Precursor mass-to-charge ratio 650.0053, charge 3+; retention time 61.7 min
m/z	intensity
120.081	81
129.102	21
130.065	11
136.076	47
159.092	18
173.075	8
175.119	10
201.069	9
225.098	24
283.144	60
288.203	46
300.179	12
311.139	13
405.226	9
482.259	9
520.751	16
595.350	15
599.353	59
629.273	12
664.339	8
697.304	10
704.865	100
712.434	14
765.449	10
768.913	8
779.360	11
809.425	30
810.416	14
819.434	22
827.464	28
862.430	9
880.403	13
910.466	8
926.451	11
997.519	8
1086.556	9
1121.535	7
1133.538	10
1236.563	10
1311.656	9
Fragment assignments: {"imm. F": 120.081, "imm. Y": 136.076, "y1": 175.119, "a2": 283.144, "y2": 288.203, "y5^2": 300.179, "b2": 311.139, "y7-18^2": 405.226, "y5": 599.353, "y12^2": 704.865, "y6": 712.434, "y13^2": 768.913, "y14^2": 819.434, "y7": 827.464, "b7": 862.430, "y9": 1086.556, "b9": 1121.535, "b10": 1236.563, "y11": 1311.656}
Matches: {"FYTKPPQC(+57.02)VDIPVDLR": "near certain, 99%"}
Chemical formula: C89H138N22O25S; Calculated monoisotopic mass: 1946.9924 Da; Matched intensity: 67%; Bond coverage: 10 of 15; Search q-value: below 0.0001; Protein: Secreted frizzled-related protein 1 (Sfrp1, Q8C4U3); Protein's organism: Mus musculus; Observed mass: 1946.994 Da; Order not fixed by the main ion series: F1-Y2, P6-Q7, C8-V9, P12-D14

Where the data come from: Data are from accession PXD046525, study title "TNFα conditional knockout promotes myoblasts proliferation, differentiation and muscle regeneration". Taxonomy: Mus musculus. Sample conditions: material: primary myoblasts; genotype: floxed control (Tnf flox); time: 2 days differentiation; extract: nuclear protein fraction. The protease used was trypsin. The mass spectrometer used was Orbitrap Exploris 480, with HCD as the fragmentation method.